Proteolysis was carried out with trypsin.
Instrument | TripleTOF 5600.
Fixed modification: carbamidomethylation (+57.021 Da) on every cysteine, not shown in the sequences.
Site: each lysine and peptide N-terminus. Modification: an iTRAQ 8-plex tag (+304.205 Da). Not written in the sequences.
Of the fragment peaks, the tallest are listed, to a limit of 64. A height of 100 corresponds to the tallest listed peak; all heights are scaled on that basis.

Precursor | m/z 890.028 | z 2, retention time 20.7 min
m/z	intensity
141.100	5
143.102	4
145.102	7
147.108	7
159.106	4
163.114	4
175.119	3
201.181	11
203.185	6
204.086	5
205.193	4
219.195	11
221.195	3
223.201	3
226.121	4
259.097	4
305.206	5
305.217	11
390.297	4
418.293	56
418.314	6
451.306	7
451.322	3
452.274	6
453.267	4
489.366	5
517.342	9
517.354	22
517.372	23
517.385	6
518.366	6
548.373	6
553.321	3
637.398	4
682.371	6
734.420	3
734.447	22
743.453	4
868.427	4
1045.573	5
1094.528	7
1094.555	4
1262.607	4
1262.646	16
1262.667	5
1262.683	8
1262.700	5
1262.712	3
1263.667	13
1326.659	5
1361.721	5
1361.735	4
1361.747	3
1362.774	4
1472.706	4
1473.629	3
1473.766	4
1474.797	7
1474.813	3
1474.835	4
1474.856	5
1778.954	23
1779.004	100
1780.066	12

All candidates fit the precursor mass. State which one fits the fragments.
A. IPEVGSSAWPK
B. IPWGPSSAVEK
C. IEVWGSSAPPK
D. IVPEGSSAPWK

Choice D (IVPEGSSAPWK). Matched b and y ions by option: 7 for A, 3 for B, 4 for C and 9 for D.

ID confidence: 99%
Fragment assignments: a1 (390.297) | b1 (418.293) | y1 (451.322) | a2 (489.366) | b2 (517.372) | y2 (637.398) | y3 (734.447) | b4 (743.453) | b8 (1045.573) | y9 (1262.667) | y10 (1361.735)